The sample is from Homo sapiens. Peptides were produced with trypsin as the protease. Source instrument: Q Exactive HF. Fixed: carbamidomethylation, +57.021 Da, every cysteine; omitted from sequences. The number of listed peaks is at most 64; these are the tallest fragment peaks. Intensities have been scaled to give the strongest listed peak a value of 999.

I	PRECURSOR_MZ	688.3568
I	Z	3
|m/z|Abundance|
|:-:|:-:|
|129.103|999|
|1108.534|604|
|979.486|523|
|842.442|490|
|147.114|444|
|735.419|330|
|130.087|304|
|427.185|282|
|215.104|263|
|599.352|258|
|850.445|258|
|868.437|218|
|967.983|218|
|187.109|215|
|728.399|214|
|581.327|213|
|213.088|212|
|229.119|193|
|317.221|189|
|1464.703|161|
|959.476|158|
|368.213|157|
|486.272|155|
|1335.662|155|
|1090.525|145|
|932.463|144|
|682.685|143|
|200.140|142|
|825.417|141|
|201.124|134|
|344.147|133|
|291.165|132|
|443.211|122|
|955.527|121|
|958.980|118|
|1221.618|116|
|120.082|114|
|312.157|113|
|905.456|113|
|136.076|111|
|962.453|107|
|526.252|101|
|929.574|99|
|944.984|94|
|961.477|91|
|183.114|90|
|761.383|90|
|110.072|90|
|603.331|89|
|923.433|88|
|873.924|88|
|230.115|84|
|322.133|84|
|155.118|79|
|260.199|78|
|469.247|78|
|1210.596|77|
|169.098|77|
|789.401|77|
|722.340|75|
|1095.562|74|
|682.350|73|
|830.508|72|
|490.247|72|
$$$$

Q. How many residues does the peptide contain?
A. It has 18 residues.

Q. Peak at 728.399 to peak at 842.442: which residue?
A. The distance between the peaks is 114.043, which fits the residue mass of asparagine (N), 114.043.

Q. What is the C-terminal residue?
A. K, lysine.

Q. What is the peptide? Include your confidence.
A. KAGTQIENIEEDFRDGLK (high)

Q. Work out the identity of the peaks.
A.
* 147.114 = y1
* 260.199 = y2
* 317.221 = y3
* 735.419 = y6
* 368.213 = y6²⁺
* 850.445 = y7
* 979.486 = y8
* 490.247 = y8²⁺
* 1108.534 = y9
* 1221.618 = y10
* 1335.662 = y11
* 1464.703 = y12
* 789.401 = y13²⁺
* 932.463 = y16²⁺
* 967.983 = y17²⁺
* 200.140 = b2
* 486.272 = b5
* 599.352 = b6
* 728.399 = b7
* 842.442 = b8
* 955.527 = b9
* 873.924 = b15²⁺
* 958.980 = b17²⁺
* 129.103 = y1-H2O
* 130.087 = y1-NH3
* 961.477 = y8-H2O
* 1090.525 = y9-H2O
* 959.476 = y17-NH3²⁺
* 183.114 = b2-NH3
* 469.247 = b5-NH3
* 825.417 = b8-NH3
* 682.350 = prec-H2O³⁺
* 682.685 = prec-NH3³⁺
* 230.115 = internal TQ
* 120.082 = imm F

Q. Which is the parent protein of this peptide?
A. Alpha-actinin-1 (ACTN1, P12814), residues 47 to 64.

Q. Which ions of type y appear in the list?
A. y1, y2, y3, y6, y7, y8, y9, y10, y11, y12, y13, y16 and y17.